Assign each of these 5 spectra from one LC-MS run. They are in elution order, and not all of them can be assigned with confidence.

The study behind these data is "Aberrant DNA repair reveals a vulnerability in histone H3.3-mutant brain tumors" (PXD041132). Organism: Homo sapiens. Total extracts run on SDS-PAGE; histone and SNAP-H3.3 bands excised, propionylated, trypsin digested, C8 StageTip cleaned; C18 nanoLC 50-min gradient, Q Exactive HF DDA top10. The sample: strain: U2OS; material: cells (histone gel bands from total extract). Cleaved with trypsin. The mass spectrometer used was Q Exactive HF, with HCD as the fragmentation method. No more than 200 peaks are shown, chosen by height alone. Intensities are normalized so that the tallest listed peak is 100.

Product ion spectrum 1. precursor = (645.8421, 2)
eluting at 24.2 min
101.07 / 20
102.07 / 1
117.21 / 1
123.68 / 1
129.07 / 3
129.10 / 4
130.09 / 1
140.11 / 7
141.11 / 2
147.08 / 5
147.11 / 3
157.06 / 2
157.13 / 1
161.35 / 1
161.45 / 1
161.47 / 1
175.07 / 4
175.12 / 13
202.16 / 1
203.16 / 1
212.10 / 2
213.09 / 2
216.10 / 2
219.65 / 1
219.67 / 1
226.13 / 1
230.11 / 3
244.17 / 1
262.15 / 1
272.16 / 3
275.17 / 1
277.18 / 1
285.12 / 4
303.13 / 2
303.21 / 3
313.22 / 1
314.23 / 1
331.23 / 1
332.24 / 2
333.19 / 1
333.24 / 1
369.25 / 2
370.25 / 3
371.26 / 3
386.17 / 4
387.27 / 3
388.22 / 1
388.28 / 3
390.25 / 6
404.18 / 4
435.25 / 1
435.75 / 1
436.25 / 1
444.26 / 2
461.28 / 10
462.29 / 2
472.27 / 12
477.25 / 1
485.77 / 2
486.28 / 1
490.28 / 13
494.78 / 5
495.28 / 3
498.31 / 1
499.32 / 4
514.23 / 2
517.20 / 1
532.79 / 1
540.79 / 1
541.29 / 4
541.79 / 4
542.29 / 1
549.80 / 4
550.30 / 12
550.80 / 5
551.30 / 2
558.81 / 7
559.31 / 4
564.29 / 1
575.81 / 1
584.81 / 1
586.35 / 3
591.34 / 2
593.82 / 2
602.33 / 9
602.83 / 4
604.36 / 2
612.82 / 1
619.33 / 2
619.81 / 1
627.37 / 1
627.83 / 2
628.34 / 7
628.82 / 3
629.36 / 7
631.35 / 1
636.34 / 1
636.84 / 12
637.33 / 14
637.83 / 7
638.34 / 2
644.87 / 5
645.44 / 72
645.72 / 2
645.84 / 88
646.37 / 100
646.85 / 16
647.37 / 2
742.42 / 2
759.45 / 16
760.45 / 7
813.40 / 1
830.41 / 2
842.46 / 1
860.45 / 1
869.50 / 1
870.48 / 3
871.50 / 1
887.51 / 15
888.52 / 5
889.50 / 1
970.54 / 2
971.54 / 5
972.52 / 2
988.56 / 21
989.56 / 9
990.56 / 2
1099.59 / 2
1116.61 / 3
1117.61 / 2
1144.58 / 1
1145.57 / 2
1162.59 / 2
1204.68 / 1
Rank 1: SSQTQNK(prop)ASRK (fairly confident, 90%)
Modifications: propionylation on K7
Chemical formula: C51H91N19O20
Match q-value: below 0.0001
Precursor neutral mass: 1289.670 Da
Annotation: y1 147.11; y2 303.21; y3 390.25; y4 461.28; y6 759.45; y7 887.51; y7^2 444.26; y8 988.56; y8^2 494.78; y9 1116.61; y9^2 558.81; y10^2 602.33; b2 175.07; b3 303.13; b4 404.18; b7 830.41; b10 1144.58; y1-H2O 129.10; y1-NH3 130.09; y6-NH3 742.42; y7-H2O 869.50; y7-NH3 870.48; y7-H2O^2 435.25; y7-NH3^2 435.75; y8-NH3 971.54; y8-H2O^2 485.77; y9-NH3 1099.59; y9-H2O^2 549.80; y9-NH3^2 550.30; y10-NH3^2 593.82; b2-H2O 157.06; b3-H2O 285.12; b4-H2O 386.17; b5-H2O 514.23; a2 147.08; precursor-H2O^2 636.84; precursor-NH3^2 637.33; precursor^2 645.84; QT-H2O internal 212.10; SQ internal 216.10; QT internal 230.11; imm Q 101.07; imm Q M+1 102.07; y7-NH3^2 M+1 436.25; y4 M+1 462.29; y8-H2O^2 M+1 486.28; y8^2 M+1 495.28; y9-NH3^2 M+1 550.80; y9-NH3^2 M+2 551.30; y9^2 M+1 559.31; y10^2 M+1 602.83; precursor-NH3^2 M+1 637.83; precursor-NH3^2 M+2 638.34; y6 M+1 760.45; y7 M+1 888.52; y8 M+1 989.56; y8 M+2 990.56; y9 M+1 1117.61

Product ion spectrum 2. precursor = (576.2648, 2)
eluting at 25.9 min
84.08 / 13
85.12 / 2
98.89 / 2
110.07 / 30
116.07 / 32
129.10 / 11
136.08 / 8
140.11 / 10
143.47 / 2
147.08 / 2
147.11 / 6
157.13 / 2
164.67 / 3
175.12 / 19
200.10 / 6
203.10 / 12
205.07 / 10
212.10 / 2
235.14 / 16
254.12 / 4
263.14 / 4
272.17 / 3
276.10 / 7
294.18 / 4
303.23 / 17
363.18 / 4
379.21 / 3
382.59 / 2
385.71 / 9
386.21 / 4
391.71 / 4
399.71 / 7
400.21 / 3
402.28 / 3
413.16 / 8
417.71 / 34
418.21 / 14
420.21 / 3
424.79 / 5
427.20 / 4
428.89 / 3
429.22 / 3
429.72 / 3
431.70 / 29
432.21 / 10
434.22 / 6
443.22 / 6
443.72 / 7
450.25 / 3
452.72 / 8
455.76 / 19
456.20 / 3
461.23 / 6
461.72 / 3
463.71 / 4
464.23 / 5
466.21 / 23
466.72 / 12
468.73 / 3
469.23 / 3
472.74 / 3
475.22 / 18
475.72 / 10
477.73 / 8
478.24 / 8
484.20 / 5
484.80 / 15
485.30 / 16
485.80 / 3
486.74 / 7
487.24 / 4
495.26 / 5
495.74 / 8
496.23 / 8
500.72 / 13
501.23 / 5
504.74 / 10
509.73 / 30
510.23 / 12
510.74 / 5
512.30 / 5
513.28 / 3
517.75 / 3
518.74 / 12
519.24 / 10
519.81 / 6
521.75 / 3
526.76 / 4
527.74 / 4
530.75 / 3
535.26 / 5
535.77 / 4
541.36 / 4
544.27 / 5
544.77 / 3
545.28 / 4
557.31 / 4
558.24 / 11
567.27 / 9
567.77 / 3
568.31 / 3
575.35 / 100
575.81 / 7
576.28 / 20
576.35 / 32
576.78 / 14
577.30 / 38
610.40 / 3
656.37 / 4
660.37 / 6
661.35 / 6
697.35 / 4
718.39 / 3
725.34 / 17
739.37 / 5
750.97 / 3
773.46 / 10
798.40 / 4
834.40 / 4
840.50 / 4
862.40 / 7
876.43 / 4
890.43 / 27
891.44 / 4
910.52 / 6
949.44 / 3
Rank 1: M(ox)GAHAGK(prop)HSSP (fairly confident, 90%)
Modifications: oxidation on M1 and propionylation on K7
Chemical formula: C47H74N16O16S
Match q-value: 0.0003
Precursor neutral mass: 1150.515 Da
Annotation: y1 116.07; y2 203.10; y4 427.20; y7 739.37; y8 876.43; b2 205.07; b3 276.10; b4 413.16; b5 484.20; b7 725.34; b7^2 363.18; b8 862.40; b8^2 431.70; b9 949.44; b9^2 475.22; b10^2 518.74; y8-H2O^2 429.72; b3-CH4SO 212.10; b8-CH4SO 798.40; b9-H2O^2 466.21; b10-H2O^2 509.73; a5 456.20; a7 697.35; a8 834.40; precursor-CH4SO^2 544.27; precursor-H2O^2 567.27; GK(prop)H internal 379.21; HAGK(prop) internal 450.25; imm H 110.07; b8^2 M+1 432.21; b9-H2O^2 M+1 466.72; b9^2 M+1 475.72; b10-H2O^2 M+1 510.23; b10-H2O^2 M+2 510.74; b10^2 M+1 519.24; precursor-CH4SO^2 M+1 544.77; precursor-H2O^2 M+1 567.77

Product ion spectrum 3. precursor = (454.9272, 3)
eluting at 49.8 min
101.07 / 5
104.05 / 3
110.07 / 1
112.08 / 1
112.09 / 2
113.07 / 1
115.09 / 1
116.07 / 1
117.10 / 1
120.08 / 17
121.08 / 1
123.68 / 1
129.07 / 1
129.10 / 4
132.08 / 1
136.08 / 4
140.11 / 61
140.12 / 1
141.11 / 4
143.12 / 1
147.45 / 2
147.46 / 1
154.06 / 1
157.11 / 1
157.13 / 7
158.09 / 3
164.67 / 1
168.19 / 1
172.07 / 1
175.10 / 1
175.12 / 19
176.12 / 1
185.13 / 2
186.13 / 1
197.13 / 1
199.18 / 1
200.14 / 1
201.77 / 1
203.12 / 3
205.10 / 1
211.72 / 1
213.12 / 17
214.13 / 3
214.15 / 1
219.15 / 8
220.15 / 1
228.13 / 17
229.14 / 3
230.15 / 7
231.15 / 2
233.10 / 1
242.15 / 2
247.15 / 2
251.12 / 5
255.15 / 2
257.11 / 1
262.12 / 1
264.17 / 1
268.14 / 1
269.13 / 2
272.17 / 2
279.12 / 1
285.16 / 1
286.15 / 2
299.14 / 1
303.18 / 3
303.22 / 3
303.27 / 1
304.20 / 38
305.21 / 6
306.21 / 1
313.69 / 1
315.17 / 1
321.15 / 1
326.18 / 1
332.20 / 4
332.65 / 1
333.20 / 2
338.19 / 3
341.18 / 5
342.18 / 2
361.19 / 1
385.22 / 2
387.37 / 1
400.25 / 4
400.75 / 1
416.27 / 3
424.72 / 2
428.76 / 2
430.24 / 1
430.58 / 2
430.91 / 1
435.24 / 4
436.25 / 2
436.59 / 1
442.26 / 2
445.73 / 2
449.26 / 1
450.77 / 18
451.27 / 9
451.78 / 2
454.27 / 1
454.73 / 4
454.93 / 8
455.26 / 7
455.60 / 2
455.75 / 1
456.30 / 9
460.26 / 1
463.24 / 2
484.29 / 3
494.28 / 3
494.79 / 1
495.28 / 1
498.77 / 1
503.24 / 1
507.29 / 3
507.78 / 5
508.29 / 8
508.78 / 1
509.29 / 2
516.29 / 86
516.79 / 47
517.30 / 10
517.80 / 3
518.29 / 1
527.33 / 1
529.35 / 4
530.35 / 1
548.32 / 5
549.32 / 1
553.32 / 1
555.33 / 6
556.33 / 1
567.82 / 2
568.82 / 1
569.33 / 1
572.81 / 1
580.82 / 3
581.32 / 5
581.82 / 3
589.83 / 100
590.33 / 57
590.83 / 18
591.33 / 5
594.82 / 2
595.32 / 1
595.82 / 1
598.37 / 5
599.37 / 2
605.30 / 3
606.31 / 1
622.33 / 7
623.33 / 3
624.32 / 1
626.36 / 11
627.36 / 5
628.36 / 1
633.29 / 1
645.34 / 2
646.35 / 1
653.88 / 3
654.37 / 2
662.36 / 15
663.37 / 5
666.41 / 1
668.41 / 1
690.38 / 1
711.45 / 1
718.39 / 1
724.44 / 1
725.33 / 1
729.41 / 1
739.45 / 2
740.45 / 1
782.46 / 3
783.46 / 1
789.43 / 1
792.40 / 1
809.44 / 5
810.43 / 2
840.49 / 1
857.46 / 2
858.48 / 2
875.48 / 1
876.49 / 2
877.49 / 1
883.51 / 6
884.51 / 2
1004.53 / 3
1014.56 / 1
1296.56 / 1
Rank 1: K(prop)FMTNRLLQR (fairly confident, 85%)
Modifications: propionylation on K1
Chemical formula: C60H103N19O15S
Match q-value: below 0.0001
Precursor neutral mass: 1361.760 Da
Annotation: y1 175.12; y2 303.18; y3 416.27; y4 529.35; y6^2 400.25; y7^2 450.77; y8^2 516.29; y9^2 589.83; b2 332.20; b3 463.24; y1-H2O 157.11; y1-NH3 158.09; y2-NH3 286.15; y6-NH3 782.46; y7-NH3 883.51; y7-NH3^2 442.26; y8-NH3 1014.56; y8-H2O^2 507.29; y8-NH3^2 507.78; y9-H2O^2 580.82; y9-NH3^2 581.32; b2-NH3 315.17; a1 157.13; a2 304.20; precursor-NH3^3 449.26; precursor^3 454.93; MT-CO internal 205.10; LQ-CO internal 214.15; MT internal 233.10; LQ internal 242.15; FM-CO internal 251.12; FM internal 279.12; MTNR internal 503.24; imm Q 101.07; imm M 104.05; imm R-NH3 112.09; imm F 120.08; imm F M+1 121.08; y1 M+1 176.12; a2 M+1 305.21; a2 M+2 306.21; b2 M+1 333.20; y6^2 M+1 400.75; y7^2 M+1 451.27; y7^2 M+2 451.78; y8^2 M+1 516.79; y8^2 M+2 517.30; y8^2 M+3 517.80; y4 M+1 530.35; y9-NH3^2 M+1 581.82; y9^2 M+1 590.33; y9^2 M+2 590.83; y9^2 M+3 591.33; y6-NH3 M+1 783.46; y7-NH3 M+1 884.51

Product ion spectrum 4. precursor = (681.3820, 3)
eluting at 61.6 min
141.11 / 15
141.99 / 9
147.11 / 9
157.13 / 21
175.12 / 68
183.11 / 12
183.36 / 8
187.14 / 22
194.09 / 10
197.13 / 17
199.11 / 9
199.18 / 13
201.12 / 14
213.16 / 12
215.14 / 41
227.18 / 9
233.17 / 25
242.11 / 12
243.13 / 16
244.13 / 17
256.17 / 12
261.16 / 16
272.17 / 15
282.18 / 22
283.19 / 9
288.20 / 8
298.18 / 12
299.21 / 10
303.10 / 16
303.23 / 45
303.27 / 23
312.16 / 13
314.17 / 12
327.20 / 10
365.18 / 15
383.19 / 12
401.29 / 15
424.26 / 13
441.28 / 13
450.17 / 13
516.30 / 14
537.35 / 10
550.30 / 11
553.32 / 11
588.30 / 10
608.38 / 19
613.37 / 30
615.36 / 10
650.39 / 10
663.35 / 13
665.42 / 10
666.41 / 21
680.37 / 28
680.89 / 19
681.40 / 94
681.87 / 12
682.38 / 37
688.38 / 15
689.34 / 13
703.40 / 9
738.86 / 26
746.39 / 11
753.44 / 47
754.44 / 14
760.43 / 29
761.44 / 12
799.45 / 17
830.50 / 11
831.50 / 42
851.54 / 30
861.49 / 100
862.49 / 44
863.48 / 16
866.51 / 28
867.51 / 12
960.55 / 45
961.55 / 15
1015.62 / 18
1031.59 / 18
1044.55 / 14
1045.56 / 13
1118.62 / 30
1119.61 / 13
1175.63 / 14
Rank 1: FLDKALELNMLSLK(prop)GHR selected as M+1 (tentative, 40%)
Precursor neutral mass: 2041.124 Da (M+1 peak)
Annotation: y1 175.12; y4 553.32; y5 666.41; y6 753.44; y7 866.51; b2 261.16; b9 1044.55; b10 1175.63; b10^2 588.30; b12^2 688.38; y13-H2O^2 760.43; b4-NH3^2 244.13; b7-H2O 799.45; a2 233.17; ALE internal 314.17; y6 M+1 754.44; b9 M+1 1045.56

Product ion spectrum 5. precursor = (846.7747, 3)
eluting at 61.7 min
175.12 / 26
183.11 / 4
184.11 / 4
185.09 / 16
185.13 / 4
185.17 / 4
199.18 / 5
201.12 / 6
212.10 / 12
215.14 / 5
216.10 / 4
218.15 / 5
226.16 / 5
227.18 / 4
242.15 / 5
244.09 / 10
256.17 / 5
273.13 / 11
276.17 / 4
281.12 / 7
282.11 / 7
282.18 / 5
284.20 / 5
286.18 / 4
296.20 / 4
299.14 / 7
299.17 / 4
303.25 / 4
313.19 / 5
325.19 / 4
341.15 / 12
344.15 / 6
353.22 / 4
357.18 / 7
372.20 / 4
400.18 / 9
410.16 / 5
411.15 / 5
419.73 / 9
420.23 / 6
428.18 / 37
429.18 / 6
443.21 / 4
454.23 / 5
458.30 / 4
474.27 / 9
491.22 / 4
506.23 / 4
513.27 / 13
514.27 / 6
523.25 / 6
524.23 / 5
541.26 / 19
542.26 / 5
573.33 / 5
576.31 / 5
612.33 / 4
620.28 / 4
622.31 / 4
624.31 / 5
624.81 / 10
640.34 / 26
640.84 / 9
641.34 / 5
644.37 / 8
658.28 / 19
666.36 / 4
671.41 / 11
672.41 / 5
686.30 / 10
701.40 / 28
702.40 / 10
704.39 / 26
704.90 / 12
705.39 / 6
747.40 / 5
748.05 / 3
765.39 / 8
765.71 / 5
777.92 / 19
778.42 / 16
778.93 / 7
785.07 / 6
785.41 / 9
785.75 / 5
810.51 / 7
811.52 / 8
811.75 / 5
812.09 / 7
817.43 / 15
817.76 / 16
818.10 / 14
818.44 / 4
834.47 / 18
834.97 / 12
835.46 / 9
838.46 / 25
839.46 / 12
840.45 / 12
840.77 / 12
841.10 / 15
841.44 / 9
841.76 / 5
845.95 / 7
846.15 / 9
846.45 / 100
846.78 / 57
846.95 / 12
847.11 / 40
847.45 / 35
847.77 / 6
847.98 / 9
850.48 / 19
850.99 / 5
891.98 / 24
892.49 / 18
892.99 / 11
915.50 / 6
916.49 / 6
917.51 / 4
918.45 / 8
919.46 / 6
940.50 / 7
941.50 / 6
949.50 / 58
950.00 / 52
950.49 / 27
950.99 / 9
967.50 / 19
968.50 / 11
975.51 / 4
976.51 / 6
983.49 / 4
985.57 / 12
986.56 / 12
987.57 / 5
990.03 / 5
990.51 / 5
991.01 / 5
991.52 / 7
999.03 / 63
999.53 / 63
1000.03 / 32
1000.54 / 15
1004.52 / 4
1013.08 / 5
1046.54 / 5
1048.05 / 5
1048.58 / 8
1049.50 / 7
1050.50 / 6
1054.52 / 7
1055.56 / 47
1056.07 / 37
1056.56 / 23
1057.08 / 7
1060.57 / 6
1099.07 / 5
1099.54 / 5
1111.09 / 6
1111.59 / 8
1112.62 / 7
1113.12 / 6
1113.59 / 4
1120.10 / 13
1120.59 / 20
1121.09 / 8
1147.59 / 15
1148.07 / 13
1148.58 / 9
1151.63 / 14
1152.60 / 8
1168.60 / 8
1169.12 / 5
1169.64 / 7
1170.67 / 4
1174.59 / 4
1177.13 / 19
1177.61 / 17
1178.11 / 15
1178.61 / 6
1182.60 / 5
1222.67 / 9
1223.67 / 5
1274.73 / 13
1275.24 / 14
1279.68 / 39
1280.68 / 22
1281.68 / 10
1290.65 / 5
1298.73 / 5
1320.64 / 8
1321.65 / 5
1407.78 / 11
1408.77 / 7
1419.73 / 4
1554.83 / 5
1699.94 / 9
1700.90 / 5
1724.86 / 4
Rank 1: SPNELVDDLFKGAK(prop)EHGAVAVER selected as M+1 (fairly confident, 90%)
Modifications: propionylation on K14
Chemical formula: C111H177N31O37
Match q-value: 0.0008
Precursor neutral mass: 2537.302 Da (M+1 peak)
Annotation: y1 175.12; y4 474.27; y5 573.33; y6 644.37; y7 701.40; y8 838.46; y8^2 419.73; y9 967.50; y10 1151.63; y10^2 576.31; y11 1222.67; y12 1279.68; y13 1407.78; y13^2 704.39; y14 1554.83; y14^2 777.92; y15^2 834.47; y16^2 891.98; y17^2 949.50; y18^2 999.03; y19^2 1055.56; y20^2 1120.10; y21^2 1177.13; y22^3 817.43; b2 185.09; b3 299.14; b4 428.18; b5 541.26; b6 640.34; y17-H2O^2 940.50; y18-H2O^2 990.03; y18-NH3^2 990.51; y19-H2O^2 1046.54; y20-H2O^2 1111.09; y21-NH3^2 1168.60; b3-H2O 281.12; b3-NH3 282.11; b4-H2O 410.16; b4-NH3 411.15; b5-H2O 523.25; b5-NH3 524.23; a4 400.18; a5 513.27; a6 612.33; precursor-H2O^3 840.45; precursor-NH3^3 840.77; PN-CO internal 184.11; PN internal 212.10; NE-CO internal 216.10; AVA internal 242.15; NE internal 244.09; AK(prop) internal 256.17; FK internal 276.17; GAVA internal 299.17; GAK(prop) internal 313.19; PNE internal 341.15; DDL internal 344.15; NEL internal 357.18; LVDD internal 443.21; PNEL internal 454.23; DDLF internal 491.22; y8^2 M+1 420.23; b4 M+1 429.18; a5 M+1 514.27; b5 M+1 542.26; b6 M+1 641.34; y7 M+1 702.40; y13^2 M+1 704.90; y13^2 M+2 705.39; y14^2 M+1 778.42; y22^3 M+1 817.76; y22^3 M+2 818.10; y22^3 M+3 818.44; y8 M+1 839.46; precursor-NH3^3 M+1 841.10; precursor-NH3^3 M+2 841.44; y16^2 M+1 892.49; y16^2 M+2 892.99; y17^2 M+1 950.00; y17^2 M+2 950.49; y17^2 M+3 950.99; y9 M+1 968.50; y18-NH3^2 M+1 991.01; y18-NH3^2 M+2 991.52; y18^2 M+1 999.53; y18^2 M+2 1000.03; y18^2 M+3 1000.54; y19^2 M+1 1056.07; y19^2 M+2 1056.56; y20-H2O^2 M+1 1111.59; y11 M+1 1223.67; y12 M+1 1280.68; y12 M+2 1281.68